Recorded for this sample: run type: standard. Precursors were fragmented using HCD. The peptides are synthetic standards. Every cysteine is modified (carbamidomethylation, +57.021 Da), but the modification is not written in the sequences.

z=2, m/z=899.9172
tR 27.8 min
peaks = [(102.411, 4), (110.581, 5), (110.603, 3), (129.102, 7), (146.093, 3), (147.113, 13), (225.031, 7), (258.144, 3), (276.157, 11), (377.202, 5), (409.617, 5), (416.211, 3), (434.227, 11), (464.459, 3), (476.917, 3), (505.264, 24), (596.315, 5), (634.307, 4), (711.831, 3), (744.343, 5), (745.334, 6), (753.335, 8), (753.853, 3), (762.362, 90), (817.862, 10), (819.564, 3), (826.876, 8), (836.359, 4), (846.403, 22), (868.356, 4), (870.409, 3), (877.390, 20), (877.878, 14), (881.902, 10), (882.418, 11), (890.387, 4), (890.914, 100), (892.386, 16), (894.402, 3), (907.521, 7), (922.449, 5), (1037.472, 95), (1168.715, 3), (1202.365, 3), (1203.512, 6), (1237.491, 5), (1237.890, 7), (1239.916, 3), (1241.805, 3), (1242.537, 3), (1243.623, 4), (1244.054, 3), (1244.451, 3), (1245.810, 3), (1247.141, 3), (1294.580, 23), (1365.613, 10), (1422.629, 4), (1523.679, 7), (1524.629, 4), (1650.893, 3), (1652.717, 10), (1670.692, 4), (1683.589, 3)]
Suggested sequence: YYLRYYDQEAGTEK
Confidence in the match: 99%
Formula: C82H115N19O27
Theoretical neutral mass: 1797.8210 Da
Precursor mass error: -0.6 ppm
Matched intensity: 72%
Order not shown by the fragments: Y1-R4
Ion assignments: y1-H2O 129.102; y1 147.113; y2-H2O 258.144; y2 276.157; y3 377.202; y4-H2O 416.211; y4 434.227; y5 505.264; b4 596.315; y6 634.307; b11^2 711.831; y7-H2O 744.343; y7-NH3 745.334; b12-H2O^2 753.335; y7 762.362; b13-H2O^2 817.862; b13^2 826.876; y8 877.390; prec-H2O^2 890.914; b6 922.449; b7 1037.472; y10 1203.512; b9 1294.580; b10 1365.613; b11 1422.629; b12 1523.679; b13 1652.717